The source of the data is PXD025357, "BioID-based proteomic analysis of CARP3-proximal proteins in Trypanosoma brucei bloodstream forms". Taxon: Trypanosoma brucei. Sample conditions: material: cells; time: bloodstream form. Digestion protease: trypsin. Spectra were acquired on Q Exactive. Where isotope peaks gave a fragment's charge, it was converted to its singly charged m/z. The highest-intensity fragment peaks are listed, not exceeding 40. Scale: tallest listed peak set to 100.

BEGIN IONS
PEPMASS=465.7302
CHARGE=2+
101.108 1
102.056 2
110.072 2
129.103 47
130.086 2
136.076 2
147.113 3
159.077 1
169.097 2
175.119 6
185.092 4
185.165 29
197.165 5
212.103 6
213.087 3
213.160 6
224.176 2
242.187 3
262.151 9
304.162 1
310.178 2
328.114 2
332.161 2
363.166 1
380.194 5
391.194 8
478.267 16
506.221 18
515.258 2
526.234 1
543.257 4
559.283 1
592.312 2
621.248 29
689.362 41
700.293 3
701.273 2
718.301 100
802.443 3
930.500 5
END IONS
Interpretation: LVPDDESR (confidence 0.99)
Elemental formula: C38H63N11O16 | Calculated mass: 929.4454 Da | Precursor mass error: +0.5 ppm | Backbone bonds with an ion: 6 of 7 | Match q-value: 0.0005 | From protein: Uncharacterized protein (Tb11.01.8770, Q380Y7) | Taxon: Trypanosoma brucei
Ions assigned:
102.056 Imm-E
175.119 y1
185.092 internal PD-CO
185.165 a2
213.087 internal PD
213.160 b2
262.151 y2
328.114 internal PDD
391.194 y3
506.221 y4
621.248 y5
700.293 y6-H2O
701.273 y6-NH3
718.301 y6